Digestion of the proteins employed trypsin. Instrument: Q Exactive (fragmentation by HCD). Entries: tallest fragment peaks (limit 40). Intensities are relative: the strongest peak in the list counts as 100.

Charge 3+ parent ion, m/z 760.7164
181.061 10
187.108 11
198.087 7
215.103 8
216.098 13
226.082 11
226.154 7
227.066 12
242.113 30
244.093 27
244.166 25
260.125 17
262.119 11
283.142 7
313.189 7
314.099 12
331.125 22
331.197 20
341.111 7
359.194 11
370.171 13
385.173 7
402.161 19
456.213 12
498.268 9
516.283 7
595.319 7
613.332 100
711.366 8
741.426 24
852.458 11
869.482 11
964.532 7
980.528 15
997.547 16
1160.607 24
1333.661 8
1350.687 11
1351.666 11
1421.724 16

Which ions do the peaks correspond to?
187.108 is int(VS), 198.087 is int(SQ-H2O), 215.103 is int(DV), 216.098 is int(SQ), 226.154 is y2-H2O+, 242.113 is int(STA-H2O), 244.093 is int(QD), 244.166 is y2+, 260.125 is int(STA), 262.119 is int(AW(kyn)), 283.142 is int(PGQ), 313.189 is y3-H2O+, 331.125 is int(SQD), 331.197 is y3+, 359.194 is int(VSTA), 370.171 is int(PGQS), 402.161 is b4+, 498.268 is y5-H2O+, 516.283 is y5+, 595.319 is y6-H2O+, 613.332 is y6+, 711.366 is y12++, 741.426 is y7+, 852.458 is y8-NH3+, 869.482 is y8+, 980.528 is y9-NH3+, 997.547 is y9+, 1160.607 is y10+, 1333.661 is y11-NH3+, 1350.687 is y11+, 1421.724 is y12+

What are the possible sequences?
1. ASQDVSTAVAW(kyn)YQQKPGQSPK - strong

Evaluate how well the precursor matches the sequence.
Theoretical m/z = 760.7134, thus error = +4.0 ppm.

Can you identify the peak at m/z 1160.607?
The peak at m/z 1160.607 comes from y10+, that is, the last 10 residues (YQQKPGQSPK), charge 1+.

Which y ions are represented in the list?
y2, y3, y5, y6, y7, y8, y9, y10, y11 and y12.

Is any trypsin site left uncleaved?
Missed cleavages: none.